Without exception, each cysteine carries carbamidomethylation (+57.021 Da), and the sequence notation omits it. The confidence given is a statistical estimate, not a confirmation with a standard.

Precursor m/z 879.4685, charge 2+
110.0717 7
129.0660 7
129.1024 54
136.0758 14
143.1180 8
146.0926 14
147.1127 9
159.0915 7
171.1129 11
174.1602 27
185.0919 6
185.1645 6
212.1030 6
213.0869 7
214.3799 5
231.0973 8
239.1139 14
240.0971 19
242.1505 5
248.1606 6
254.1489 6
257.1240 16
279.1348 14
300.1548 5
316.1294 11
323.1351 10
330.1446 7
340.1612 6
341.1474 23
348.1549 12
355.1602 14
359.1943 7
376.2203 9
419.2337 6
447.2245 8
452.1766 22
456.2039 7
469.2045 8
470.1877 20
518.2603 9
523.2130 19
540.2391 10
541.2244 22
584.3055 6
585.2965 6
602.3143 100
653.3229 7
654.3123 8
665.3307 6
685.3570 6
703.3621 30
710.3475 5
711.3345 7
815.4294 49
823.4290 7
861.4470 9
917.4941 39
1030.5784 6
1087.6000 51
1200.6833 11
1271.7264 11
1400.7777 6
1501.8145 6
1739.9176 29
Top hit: QQTEALGITLTPEQTK
Match confidence: firm
Organism: Mus musculus | Precursor neutral mass: 1756.922 Da | Stretches of unproven order: T3-E4, T9-L10, P12-E13
Peaks accounted for:
110.0717 7 unknown
129.0660 7 unknown
129.1024 54 y_1-18
136.0758 14 unknown
143.1180 8 internal-LG-28
146.0926 14 unknown
147.1127 9 y_1
159.0915 7 unknown
171.1129 11 internal-LG
174.1602 27 unknown
185.0919 6 unknown
185.1645 6 unknown
212.1030 6 unknown
213.0869 7 internal-TE-18
214.3799 5 unknown
231.0973 8 internal-TE
239.1139 14 b_2-18
240.0971 19 b_2-17
242.1505 5 internal-ALG
248.1606 6 y_2
254.1489 6 unknown
257.1240 16 b_2
279.1348 14 unknown
300.1548 5 unknown
316.1294 11 unknown
323.1351 10 unknown
330.1446 7 unknown
340.1612 6 b_3-18
341.1474 23 b_3-17
348.1549 12 unknown
355.1602 14 internal-PEQ
359.1943 7 y_3-17
376.2203 9 y_3
419.2337 6 unknown
447.2245 8 unknown
452.1766 22 unknown
456.2039 7 unknown
469.2045 8 b_4-18
470.1877 20 b_4-17
518.2603 9 unknown
523.2130 19 unknown
540.2391 10 b_5-18
541.2244 22 b_5-17
584.3055 6 y_5-18
585.2965 6 unknown
602.3143 100 y_5
653.3229 7 b_6-18
654.3123 8 b_6-17
665.3307 6 unknown
685.3570 6 y_6-18
703.3621 30 y_6
710.3475 5 b_7-18
711.3345 7 b_7-17
815.4294 49 unknown
823.4290 7 b_8-18
861.4470 9 unknown
917.4941 39 y_8
1030.5784 6 y_9
1087.6000 51 y_10
1200.6833 11 y_11
1271.7264 11 y_12
1400.7777 6 unknown
1501.8145 6 y_14
1739.9176 29 unknown

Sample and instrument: Organism(s): Mus musculus. Sample conditions: material: testis; genotype: wild type; time: adult; extract: immunoprecipitate. Proteolysis: trypsin. Analysis was carried out on Q Exactive. The peak lists were processed by MaxQuant, which moves fragments of known charge to their 1+ m/z.